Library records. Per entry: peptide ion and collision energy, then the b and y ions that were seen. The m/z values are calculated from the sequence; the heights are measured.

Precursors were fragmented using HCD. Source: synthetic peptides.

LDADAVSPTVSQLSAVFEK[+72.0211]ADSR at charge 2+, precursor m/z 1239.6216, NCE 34
m/z = 175.119 rel = 38 assignment = y1
m/z = 229.118 rel = 28 assignment = b2
m/z = 262.151 rel = 100 assignment = y2
m/z = 300.155 rel = 11 assignment = b3
m/z = 377.178 rel = 11 assignment = y3
m/z = 415.182 rel = 23 assignment = b4
m/z = 448.215 rel = 12 assignment = y4
m/z = 486.219 rel = 19 assignment = b5
m/z = 585.288 rel = 18 assignment = b6
m/z = 648.331 rel = 30 assignment = y5
m/z = 777.374 rel = 14 assignment = y6
m/z = 924.442 rel = 34 assignment = y7
m/z = 1023.511 rel = 16 assignment = y8
m/z = 1094.548 rel = 14 assignment = y9
m/z = 1181.580 rel = 41 assignment = y10
m/z = 1294.664 rel = 16 assignment = y11
m/z = 1422.722 rel = 14 assignment = y12
m/z = 1509.754 rel = 38 assignment = y13
m/z = 1608.823 rel = 9 assignment = y14
m/z = 1806.923 rel = 18 assignment = y16
m/z = 1893.955 rel = 15 assignment = y17

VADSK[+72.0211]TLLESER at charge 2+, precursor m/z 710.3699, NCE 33
m/z = 171.113 rel = 1 assignment = b2
m/z = 175.119 rel = 12 assignment = y1
m/z = 304.162 rel = 5 assignment = y2
m/z = 373.172 rel = 4 assignment = b4
m/z = 391.194 rel = 21 assignment = y3
m/z = 520.236 rel = 27 assignment = y4
m/z = 633.320 rel = 44 assignment = y5
m/z = 746.404 rel = 39 assignment = y6
m/z = 847.452 rel = 100 assignment = y7

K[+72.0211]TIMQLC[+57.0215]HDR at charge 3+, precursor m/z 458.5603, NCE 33
m/z = 175.119 rel = 100 assignment = y1
m/z = 214.106 rel = 12 assignment = y3(2+)
m/z = 290.146 rel = 26 assignment = y2
m/z = 302.171 rel = 19 assignment = b2
m/z = 415.255 rel = 36 assignment = b3
m/z = 427.205 rel = 57 assignment = y3
m/z = 546.296 rel = 11 assignment = b4
m/z = 674.354 rel = 7 assignment = b5

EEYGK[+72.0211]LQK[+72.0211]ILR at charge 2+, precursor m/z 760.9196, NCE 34
m/z = 175.119 rel = 38 assignment = y1
m/z = 259.092 rel = 21 assignment = b2
m/z = 288.203 rel = 20 assignment = y2
m/z = 401.287 rel = 15 assignment = y3
m/z = 521.835 rel = 3 assignment = y7(2+)
m/z = 601.403 rel = 28 assignment = y4
m/z = 729.462 rel = 62 assignment = y5
m/z = 842.546 rel = 100 assignment = y6
m/z = 1042.662 rel = 18 assignment = y7
m/z = 1099.683 rel = 58 assignment = y8
m/z = 1262.747 rel = 32 assignment = y9

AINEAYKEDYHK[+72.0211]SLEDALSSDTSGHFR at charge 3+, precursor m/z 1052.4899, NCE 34
m/z = 175.119 rel = 28 assignment = y1
m/z = 185.128 rel = 17 assignment = b2
m/z = 299.171 rel = 28 assignment = b3
m/z = 322.187 rel = 11 assignment = y2
m/z = 428.214 rel = 29 assignment = b4
m/z = 459.246 rel = 8 assignment = y3
m/z = 499.251 rel = 15 assignment = b5
m/z = 516.268 rel = 10 assignment = y4
m/z = 667.804 rel = 21 assignment = b11(2+)
m/z = 704.347 rel = 54 assignment = y6
m/z = 767.860 rel = 13 assignment = y14(2+)
m/z = 767.862 rel = 13 assignment = b12(2+)
m/z = 811.376 rel = 10 assignment = y15(2+)
m/z = 811.378 rel = 10 assignment = b13(2+)
m/z = 819.374 rel = 20 assignment = y7
m/z = 906.406 rel = 40 assignment = y8
m/z = 932.442 rel = 12 assignment = b15(2+)
m/z = 979.964 rel = 9 assignment = y17(2+)
m/z = 989.955 rel = 28 assignment = b16(2+)
m/z = 993.438 rel = 100 assignment = y9
m/z = 1034.479 rel = 25 assignment = b9
m/z = 1061.495 rel = 11 assignment = y18(2+)
m/z = 1106.522 rel = 53 assignment = y10
m/z = 1177.560 rel = 45 assignment = y11
m/z = 1183.530 rel = 9 assignment = y20(2+)
m/z = 1197.542 rel = 15 assignment = b10
m/z = 1247.578 rel = 19 assignment = y21(2+)
m/z = 1292.587 rel = 46 assignment = y12
m/z = 1329.109 rel = 15 assignment = y22(2+)
m/z = 1334.601 rel = 27 assignment = b11
m/z = 1364.628 rel = 13 assignment = y23(2+)
m/z = 1421.629 rel = 36 assignment = y13
m/z = 1534.713 rel = 22 assignment = y14
m/z = 1534.717 rel = 22 assignment = b12
m/z = 1621.745 rel = 45 assignment = y15
m/z = 1621.749 rel = 45 assignment = b13
m/z = 1821.861 rel = 11 assignment = y16

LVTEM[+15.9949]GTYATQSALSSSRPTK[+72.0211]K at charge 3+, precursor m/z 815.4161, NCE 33
m/z = 147.113 rel = 13 assignment = y1
m/z = 213.160 rel = 63 assignment = b2
m/z = 314.207 rel = 16 assignment = b3
m/z = 347.229 rel = 12 assignment = y2
m/z = 443.250 rel = 8 assignment = b4
m/z = 481.767 rel = 6 assignment = y8(2+)
m/z = 538.309 rel = 12 assignment = y9(2+)
m/z = 545.329 rel = 21 assignment = y4
m/z = 590.285 rel = 5 assignment = b5
m/z = 617.344 rel = 16 assignment = y11(2+)
m/z = 681.373 rel = 15 assignment = y12(2+)
m/z = 701.430 rel = 11 assignment = y5
m/z = 731.897 rel = 42 assignment = y13(2+)
m/z = 767.415 rel = 59 assignment = y14(2+)
m/z = 788.462 rel = 17 assignment = y6
m/z = 848.947 rel = 54 assignment = y15(2+)
m/z = 875.495 rel = 43 assignment = y7
m/z = 899.471 rel = 15 assignment = y16(2+)
m/z = 927.981 rel = 70 assignment = y17(2+)
m/z = 962.527 rel = 100 assignment = y8
m/z = 1001.499 rel = 30 assignment = y18(2+)
m/z = 1066.020 rel = 16 assignment = y19(2+)
m/z = 1075.611 rel = 52 assignment = y9
m/z = 1116.544 rel = 36 assignment = y20(2+)
m/z = 1146.648 rel = 44 assignment = y10
m/z = 1233.680 rel = 64 assignment = y11
m/z = 1361.738 rel = 30 assignment = y12
m/z = 1462.786 rel = 37 assignment = y13
m/z = 1533.823 rel = 24 assignment = y14
m/z = 1696.886 rel = 10 assignment = y15